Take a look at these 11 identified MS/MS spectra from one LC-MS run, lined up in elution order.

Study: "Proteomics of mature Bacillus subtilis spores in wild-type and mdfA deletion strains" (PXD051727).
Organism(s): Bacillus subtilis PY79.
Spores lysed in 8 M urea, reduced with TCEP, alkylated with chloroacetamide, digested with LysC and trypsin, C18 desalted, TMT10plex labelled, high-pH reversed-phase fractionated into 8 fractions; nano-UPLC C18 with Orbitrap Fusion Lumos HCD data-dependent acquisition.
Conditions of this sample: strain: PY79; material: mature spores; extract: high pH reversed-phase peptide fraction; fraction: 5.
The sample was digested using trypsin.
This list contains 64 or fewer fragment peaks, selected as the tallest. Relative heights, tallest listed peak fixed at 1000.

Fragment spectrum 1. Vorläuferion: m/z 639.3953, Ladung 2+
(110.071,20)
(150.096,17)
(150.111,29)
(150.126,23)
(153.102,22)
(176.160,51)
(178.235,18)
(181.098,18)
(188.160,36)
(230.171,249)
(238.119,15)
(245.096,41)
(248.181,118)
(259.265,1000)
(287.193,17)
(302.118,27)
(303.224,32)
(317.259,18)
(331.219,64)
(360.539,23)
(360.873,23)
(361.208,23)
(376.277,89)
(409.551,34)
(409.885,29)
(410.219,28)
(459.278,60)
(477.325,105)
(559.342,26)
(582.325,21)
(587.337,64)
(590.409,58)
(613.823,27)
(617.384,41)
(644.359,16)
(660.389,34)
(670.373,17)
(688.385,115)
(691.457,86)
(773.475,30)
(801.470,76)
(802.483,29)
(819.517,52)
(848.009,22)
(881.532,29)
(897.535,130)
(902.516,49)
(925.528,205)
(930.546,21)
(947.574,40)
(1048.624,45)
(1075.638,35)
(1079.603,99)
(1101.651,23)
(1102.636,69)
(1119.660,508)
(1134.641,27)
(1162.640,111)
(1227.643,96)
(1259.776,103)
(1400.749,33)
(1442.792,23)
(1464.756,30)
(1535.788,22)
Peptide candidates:
* (+229.16)-TQQTITK(+229.16)	almost certain
Modifications: a TMT 6/10/11-plex tag on the N-terminus and a TMT 6/10/11-plex tag on K7
Precursor error: +0.3 ppm
Observed mass: 1276.776 Da
Assignments: {"230.171": "intact tag", "688.385": "b4", "477.325": "y2", "376.277": "y1", "691.457": "y4", "801.470": "b5", "331.219": "b1", "587.337": "b3", "459.278": "b2", "590.409": "y3", "819.517": "y5", "902.516": "b6", "947.574": "y6", "660.389": "a4", "303.224": "a1", "773.475": "a5", "802.483": "y5-NH3", "559.342": "a3", "930.546": "y6-NH3", "670.373": "b4-H2O"}

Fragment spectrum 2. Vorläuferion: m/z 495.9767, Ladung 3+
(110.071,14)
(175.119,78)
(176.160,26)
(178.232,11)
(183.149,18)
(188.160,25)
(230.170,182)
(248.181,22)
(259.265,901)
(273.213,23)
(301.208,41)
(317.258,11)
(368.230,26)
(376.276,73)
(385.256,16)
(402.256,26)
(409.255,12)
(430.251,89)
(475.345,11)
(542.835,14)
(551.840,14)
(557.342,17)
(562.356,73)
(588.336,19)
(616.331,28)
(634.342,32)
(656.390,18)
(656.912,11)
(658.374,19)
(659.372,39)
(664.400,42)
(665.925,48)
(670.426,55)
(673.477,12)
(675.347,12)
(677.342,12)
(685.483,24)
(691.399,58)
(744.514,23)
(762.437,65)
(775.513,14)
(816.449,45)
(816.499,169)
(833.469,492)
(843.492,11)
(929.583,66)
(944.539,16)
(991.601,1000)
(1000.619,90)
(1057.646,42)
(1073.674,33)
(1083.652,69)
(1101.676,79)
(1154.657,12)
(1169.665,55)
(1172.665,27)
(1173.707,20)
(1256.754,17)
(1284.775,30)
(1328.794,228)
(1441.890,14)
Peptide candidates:
* (+229.16)-NK(+229.16)DIATPIR	highly likely
Modifications: a TMT 6/10/11-plex tag on the N-terminus and a TMT 6/10/11-plex tag on K2
Precursor error: +0.1 ppm
Observed mass: 1484.908 Da
Assignments: {"230.170": "intact tag", "816.499": "b3", "1000.619": "b5", "1101.676": "b6", "175.119": "y1", "1083.652": "b6-H2O", "929.583": "b4", "670.426": "y6", "1073.674": "a6", "368.230": "y3-NH3", "557.342": "y5", "385.256": "y3", "673.477": "a2"}

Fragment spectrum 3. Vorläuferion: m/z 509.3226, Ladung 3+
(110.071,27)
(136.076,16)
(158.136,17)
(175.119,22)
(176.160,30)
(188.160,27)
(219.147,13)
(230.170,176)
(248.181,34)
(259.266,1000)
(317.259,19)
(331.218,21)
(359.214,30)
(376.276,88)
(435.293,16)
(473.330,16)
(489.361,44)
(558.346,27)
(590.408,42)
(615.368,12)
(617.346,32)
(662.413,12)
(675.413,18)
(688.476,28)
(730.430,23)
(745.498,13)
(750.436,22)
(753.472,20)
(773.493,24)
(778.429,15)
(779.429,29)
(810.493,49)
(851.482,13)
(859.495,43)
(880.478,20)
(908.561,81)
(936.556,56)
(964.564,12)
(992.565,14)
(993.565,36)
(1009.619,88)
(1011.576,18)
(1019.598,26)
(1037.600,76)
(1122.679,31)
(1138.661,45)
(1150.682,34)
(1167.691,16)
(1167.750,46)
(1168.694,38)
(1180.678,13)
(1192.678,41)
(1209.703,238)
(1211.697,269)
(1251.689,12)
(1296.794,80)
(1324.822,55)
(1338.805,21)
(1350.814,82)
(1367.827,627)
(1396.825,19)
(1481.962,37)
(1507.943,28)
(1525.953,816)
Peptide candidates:
* (+229.16)-EK(+229.16)GYTLK(+229.16)	highly likely
Modifications: a TMT 6/10/11-plex tag on the N-terminus, a TMT 6/10/11-plex tag on K2 and a TMT 6/10/11-plex tag on K7
Precursor error: -1.6 ppm
Observed mass: 1524.946 Da
Assignments: {"1525.953": "prec", "230.170": "intact tag", "376.276": "y1", "908.561": "a4", "1037.600": "b5", "936.556": "b4", "810.493": "y5", "1167.750": "y6", "489.361": "y2", "590.408": "y3", "1150.682": "b6", "359.214": "b1", "688.476": "a2", "1019.598": "b5-H2O", "773.493": "b3", "331.218": "a1", "753.472": "y4", "136.076": "immonium Y", "745.498": "a3"}

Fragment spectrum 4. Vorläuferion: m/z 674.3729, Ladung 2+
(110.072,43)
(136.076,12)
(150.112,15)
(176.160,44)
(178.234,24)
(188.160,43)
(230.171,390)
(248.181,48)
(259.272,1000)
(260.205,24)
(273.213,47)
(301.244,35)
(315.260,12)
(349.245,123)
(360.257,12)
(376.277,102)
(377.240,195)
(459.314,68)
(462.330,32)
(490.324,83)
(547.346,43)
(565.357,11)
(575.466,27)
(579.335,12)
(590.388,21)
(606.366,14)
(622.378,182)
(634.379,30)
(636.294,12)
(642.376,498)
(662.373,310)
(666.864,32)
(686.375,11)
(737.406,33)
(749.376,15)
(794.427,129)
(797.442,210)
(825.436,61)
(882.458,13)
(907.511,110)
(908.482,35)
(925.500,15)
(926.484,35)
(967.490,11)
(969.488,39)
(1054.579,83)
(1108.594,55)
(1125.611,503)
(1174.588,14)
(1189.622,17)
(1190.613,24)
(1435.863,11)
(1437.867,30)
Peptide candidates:
* (+229.16)-FLGDYM(+15.99)K(+229.16)	almost certain
Modifications: a TMT 6/10/11-plex tag on the N-terminus, oxidation on M6 and a TMT 6/10/11-plex tag on K7
Precursor error: +0.2 ppm
Observed mass: 1346.731 Da
Assignments: {"642.376": "prec-CH4SO^2", "230.171": "intact tag", "662.373": "b4", "797.442": "a5", "377.240": "b1", "622.378": "y3-CH4SO", "794.427": "y5-CH4SO", "349.245": "a1", "907.511": "y6-CH4SO", "376.277": "y1", "490.324": "b2", "459.314": "y2-CH4SO", "825.436": "b5", "547.346": "b3", "737.406": "y4-CH4SO", "462.330": "a2", "634.379": "a4", "136.076": "immonium Y", "686.375": "y3"}

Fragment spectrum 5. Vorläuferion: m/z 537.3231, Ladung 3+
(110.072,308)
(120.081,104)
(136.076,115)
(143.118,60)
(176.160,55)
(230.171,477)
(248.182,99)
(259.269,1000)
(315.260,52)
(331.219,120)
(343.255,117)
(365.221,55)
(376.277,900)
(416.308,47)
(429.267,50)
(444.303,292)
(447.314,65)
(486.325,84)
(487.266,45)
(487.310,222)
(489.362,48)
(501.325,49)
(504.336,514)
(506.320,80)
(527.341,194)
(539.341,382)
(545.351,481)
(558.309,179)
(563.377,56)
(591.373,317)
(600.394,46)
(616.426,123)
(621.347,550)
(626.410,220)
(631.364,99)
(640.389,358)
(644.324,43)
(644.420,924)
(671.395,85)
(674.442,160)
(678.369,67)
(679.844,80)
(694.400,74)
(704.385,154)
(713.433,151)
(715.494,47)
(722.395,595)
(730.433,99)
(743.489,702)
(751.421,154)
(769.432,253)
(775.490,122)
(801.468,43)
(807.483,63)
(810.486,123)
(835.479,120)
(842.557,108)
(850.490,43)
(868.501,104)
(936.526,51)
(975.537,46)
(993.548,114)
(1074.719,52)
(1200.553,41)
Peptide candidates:
* (+229.16)-LYDTITGIQK(+229.16)	almost certain
Modifications: a TMT 6/10/11-plex tag on the N-terminus and a TMT 6/10/11-plex tag on K10
Precursor error: -1.1 ppm
Observed mass: 1608.947 Da
Assignments: {"376.277": "y1", "722.395": "b4", "621.347": "b3", "504.336": "y2", "230.171": "intact tag", "487.310": "y2-NH3", "674.442": "y4", "704.385": "b4-H2O", "775.490": "y5", "835.479": "b5", "343.255": "b1", "136.076": "immonium Y", "993.548": "b7", "486.325": "y2-H2O", "506.320": "b2", "694.400": "a4", "807.483": "a5", "315.260": "a1", "936.526": "b6", "600.394": "y3-NH3", "975.537": "b7-H2O"}
Probably mixed in: (+229.16)-TITVVVETYK(+229.16) (3+, m/z 537.66): b2 444.303, y2 539.341, b3 545.351, y3 640.389, b4 644.420, b5 743.489, y4 769.432, b6 842.557, y5 868.501

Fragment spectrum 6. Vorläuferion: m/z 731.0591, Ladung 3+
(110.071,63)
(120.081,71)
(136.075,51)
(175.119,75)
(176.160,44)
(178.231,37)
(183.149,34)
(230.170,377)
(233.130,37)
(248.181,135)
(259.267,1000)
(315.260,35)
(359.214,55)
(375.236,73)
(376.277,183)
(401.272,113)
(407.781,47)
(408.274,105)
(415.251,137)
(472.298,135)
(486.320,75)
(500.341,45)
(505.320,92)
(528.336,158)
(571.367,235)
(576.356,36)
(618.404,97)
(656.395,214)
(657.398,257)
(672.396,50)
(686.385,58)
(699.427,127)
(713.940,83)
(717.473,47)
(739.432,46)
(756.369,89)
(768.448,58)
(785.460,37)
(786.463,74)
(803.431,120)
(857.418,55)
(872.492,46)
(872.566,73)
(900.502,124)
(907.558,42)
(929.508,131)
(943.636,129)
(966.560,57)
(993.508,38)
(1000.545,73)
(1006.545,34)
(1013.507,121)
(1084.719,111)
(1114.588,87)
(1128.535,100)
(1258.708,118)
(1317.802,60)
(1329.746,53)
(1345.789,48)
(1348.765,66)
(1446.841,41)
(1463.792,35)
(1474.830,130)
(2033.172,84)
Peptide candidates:
* (+229.16)-ELVQSNLNAGSVM(+15.99)LDSLR	highly likely
Modifications: a TMT 6/10/11-plex tag on the N-terminus and oxidation on M13
Precursor error: +1.7 ppm
Observed mass: 2190.155 Da
Assignments: {"230.170": "intact tag", "571.367": "b3", "472.298": "b2", "929.508": "y9-CH4SO", "699.427": "b4", "900.502": "b6", "1114.588": "y11-CH4SO", "175.119": "y1", "786.463": "b5", "1000.545": "y10-CH4SO", "375.236": "y3", "768.448": "b5-H2O", "686.385": "y6-CH4SO", "359.214": "b1", "872.492": "y8-CH4SO", "993.508": "y9"}

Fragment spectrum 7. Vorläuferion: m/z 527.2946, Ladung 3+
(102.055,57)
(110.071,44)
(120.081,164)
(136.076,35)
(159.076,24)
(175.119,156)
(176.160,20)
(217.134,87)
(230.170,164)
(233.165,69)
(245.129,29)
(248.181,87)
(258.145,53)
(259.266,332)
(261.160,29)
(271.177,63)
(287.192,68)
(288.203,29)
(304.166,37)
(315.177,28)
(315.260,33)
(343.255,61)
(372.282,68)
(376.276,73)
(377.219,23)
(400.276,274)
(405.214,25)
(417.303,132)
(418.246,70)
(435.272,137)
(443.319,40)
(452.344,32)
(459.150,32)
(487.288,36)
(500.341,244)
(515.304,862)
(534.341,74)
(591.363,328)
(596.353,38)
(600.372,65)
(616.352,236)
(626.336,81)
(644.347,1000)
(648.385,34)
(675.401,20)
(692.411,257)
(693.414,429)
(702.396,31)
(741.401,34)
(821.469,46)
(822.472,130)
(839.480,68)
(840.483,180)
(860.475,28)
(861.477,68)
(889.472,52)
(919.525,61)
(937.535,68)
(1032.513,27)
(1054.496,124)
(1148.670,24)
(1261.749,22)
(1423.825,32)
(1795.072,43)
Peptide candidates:
* (+229.16)-GLDEPFTGVFIR	almost certain
Modifications: a TMT 6/10/11-plex tag on the N-terminus
Precursor error: +0.7 ppm
Observed mass: 1578.862 Da
Assignments: {"644.347": "b4", "515.304": "b3", "591.363": "y5", "400.276": "b2", "692.411": "y6", "616.352": "a4", "230.170": "intact tag", "120.081": "immonium F", "175.119": "y1", "435.272": "y3", "217.134": "int. PF-CO", "626.336": "b4-H2O", "534.341": "y4", "418.246": "y3-NH3", "233.165": "int. FI-CO", "372.282": "a2", "839.480": "y7", "287.192": "b1", "271.177": "y2-NH3", "102.055": "immonium E", "258.145": "int. TGV", "821.469": "y7-H2O", "304.166": "int. GVF", "741.401": "b5", "245.129": "int. PF", "288.203": "y2", "261.160": "int. FI", "405.214": "int. FTGV", "159.076": "int. TG"}

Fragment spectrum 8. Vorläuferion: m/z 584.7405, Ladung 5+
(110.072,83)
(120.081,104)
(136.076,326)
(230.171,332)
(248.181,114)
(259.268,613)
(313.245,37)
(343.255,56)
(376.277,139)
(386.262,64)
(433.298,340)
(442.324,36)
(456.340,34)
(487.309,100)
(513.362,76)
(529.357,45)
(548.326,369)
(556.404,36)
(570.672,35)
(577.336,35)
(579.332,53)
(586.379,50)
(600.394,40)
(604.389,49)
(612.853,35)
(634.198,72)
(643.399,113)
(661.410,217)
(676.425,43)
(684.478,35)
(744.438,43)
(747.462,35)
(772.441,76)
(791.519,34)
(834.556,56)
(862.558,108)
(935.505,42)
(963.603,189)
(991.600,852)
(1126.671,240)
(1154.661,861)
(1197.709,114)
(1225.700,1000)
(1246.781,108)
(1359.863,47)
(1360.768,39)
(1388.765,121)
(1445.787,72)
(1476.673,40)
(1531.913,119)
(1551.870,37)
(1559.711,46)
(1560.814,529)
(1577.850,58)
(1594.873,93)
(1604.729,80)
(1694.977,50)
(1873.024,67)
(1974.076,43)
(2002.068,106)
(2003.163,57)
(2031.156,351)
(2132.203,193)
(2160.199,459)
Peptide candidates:
* (+229.16)-K(+229.16)FGAEYAYGDIK(+229.16)EVIDGK(+229.16)	almost certain
Modifications: a TMT 6/10/11-plex tag on the N-terminus, a TMT 6/10/11-plex tag on K1, a TMT 6/10/11-plex tag on K12 and a TMT 6/10/11-plex tag on K18
Precursor error: +3.3 ppm
Observed mass: 2918.666 Da
Assignments: {"1225.700": "b7", "1154.661": "b6", "991.600": "b5", "1560.814": "b10", "2160.199": "b13", "548.326": "y3", "2031.156": "b12", "433.298": "y2", "230.171": "intact tag", "136.076": "immonium Y", "1126.671": "a6", "661.410": "y4", "2132.203": "a13", "963.603": "a5", "376.277": "y1", "1388.765": "b8", "1531.913": "y10", "1197.709": "a7", "643.399": "y4-H2O", "862.558": "b4", "1246.781": "y7", "120.081": "immonium F", "487.309": "int. K(+229.16)E", "1445.787": "b9", "2003.163": "a12", "1694.977": "y11", "586.379": "int. DIK(+229.16)", "1359.863": "y8", "600.394": "int. IK(+229.16)E", "1360.768": "a8", "791.519": "b3"}

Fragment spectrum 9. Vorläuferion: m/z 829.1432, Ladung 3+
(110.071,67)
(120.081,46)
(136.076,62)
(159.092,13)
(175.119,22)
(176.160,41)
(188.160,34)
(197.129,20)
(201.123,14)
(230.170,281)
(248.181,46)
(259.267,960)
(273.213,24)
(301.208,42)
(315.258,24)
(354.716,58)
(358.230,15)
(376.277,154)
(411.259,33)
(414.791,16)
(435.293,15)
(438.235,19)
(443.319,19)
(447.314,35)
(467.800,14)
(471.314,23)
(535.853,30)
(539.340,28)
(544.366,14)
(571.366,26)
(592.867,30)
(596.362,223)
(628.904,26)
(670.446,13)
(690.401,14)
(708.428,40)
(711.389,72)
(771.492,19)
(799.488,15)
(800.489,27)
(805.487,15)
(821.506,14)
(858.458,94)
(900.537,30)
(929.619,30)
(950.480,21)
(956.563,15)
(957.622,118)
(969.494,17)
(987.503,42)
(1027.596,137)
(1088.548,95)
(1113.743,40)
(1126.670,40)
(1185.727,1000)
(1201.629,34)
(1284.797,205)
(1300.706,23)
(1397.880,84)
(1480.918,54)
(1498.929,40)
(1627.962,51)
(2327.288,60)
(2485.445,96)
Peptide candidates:
* (+229.16)-AGLK(+229.16)ELDVITEFDGYK(+229.16)	almost certain
Modifications: a TMT 6/10/11-plex tag on the N-terminus, a TMT 6/10/11-plex tag on K4 and a TMT 6/10/11-plex tag on K16
Precursor error: -0.3 ppm
Observed mass: 2484.408 Da
Assignments: {"1185.727": "b7", "230.170": "intact tag", "596.362": "y3", "1284.797": "b8", "376.277": "y1", "957.622": "b5", "1088.548": "y7", "858.458": "y5", "1397.880": "b9", "711.389": "y4", "136.076": "immonium Y", "1480.918": "b10-H2O", "1627.962": "b11", "120.081": "immonium F", "301.208": "b1", "987.503": "y6", "1498.929": "b10", "1201.629": "y8", "535.853": "b6^2", "929.619": "a5", "539.340": "y2", "273.213": "a1", "471.314": "b3", "1300.706": "y9", "443.319": "a3", "969.494": "y6-H2O", "414.791": "b4^2", "358.230": "b2", "805.487": "b11-H2O^2"}

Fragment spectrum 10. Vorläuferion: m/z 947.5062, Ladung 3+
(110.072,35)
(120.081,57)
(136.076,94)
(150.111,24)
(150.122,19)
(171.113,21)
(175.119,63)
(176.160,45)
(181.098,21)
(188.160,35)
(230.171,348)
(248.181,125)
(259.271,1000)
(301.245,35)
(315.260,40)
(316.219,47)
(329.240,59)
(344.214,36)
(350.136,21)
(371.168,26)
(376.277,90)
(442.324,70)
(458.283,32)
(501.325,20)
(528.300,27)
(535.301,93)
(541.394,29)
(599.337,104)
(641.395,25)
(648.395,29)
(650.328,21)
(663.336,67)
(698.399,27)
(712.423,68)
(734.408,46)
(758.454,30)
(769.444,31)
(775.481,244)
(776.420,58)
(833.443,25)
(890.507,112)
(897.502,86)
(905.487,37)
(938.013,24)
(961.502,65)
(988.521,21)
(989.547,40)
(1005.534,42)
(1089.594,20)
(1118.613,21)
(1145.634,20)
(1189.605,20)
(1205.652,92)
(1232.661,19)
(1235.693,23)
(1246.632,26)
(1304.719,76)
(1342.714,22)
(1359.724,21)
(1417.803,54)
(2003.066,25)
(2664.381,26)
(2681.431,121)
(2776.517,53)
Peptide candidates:
* (+229.16)-NM(+15.99)TAIGQYEGIIVSLDDGK(+229.16)WR	almost certain
Modifications: a TMT 6/10/11-plex tag on the N-terminus, oxidation on M2 and a TMT 6/10/11-plex tag on K19
Precursor error: +0.8 ppm
Observed mass: 2839.497 Da
Assignments: {"230.171": "intact tag", "775.481": "y4", "890.507": "y5", "599.337": "b4-CH4SO", "136.076": "immonium Y", "1205.652": "y8", "897.502": "b7-CH4SO", "1304.719": "y9", "712.423": "b5-CH4SO", "663.336": "b4", "961.502": "b7", "175.119": "y1", "776.420": "b5", "1417.803": "y10", "316.219": "a1", "1005.534": "y6", "344.214": "b1", "769.444": "b6-CH4SO", "758.454": "y4-NH3", "528.300": "b3-CH4SO", "1246.632": "b10-CH4SO", "833.443": "b6", "1118.613": "y7", "350.136": "int. YEG", "1089.594": "y17^2", "1189.605": "b9-CH4SO"}

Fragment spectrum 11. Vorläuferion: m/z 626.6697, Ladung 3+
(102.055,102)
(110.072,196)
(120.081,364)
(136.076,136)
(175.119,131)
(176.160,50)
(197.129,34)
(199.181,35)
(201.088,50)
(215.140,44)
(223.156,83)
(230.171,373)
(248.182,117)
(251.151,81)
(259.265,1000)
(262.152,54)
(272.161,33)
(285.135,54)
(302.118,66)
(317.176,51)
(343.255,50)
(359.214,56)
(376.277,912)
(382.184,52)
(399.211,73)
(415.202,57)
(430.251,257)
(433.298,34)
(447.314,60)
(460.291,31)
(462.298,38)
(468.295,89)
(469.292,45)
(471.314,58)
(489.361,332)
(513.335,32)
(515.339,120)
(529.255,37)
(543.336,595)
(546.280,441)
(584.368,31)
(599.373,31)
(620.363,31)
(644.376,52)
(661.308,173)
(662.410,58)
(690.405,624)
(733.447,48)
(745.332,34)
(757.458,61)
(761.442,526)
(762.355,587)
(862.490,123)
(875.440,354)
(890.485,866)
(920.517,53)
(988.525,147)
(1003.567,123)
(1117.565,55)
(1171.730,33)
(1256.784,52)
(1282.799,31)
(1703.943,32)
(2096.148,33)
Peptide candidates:
* (+229.16)-EAIFAELITDFHSR	almost certain
Modifications: a TMT 6/10/11-plex tag on the N-terminus
Precursor error: -0.7 ppm
Observed mass: 1876.987 Da
Assignments: {"890.485": "b6", "690.405": "b4", "543.336": "b3", "762.355": "y6", "761.442": "b5", "546.280": "y4", "230.171": "intact tag", "120.081": "immonium F", "875.440": "y7", "430.251": "b2", "110.072": "immonium H", "661.308": "y5", "988.525": "y8", "175.119": "y1", "1003.567": "b7", "862.490": "a6", "515.339": "a3", "102.055": "immonium E", "399.211": "y3", "662.410": "a4", "359.214": "b1", "1117.565": "y9", "262.152": "y2", "285.135": "int. FH", "382.184": "y3-NH3", "201.088": "int. AE", "733.447": "a5", "215.140": "int. IT", "529.255": "y4-NH3", "197.129": "int. IT-H2O", "745.332": "y6-NH3"}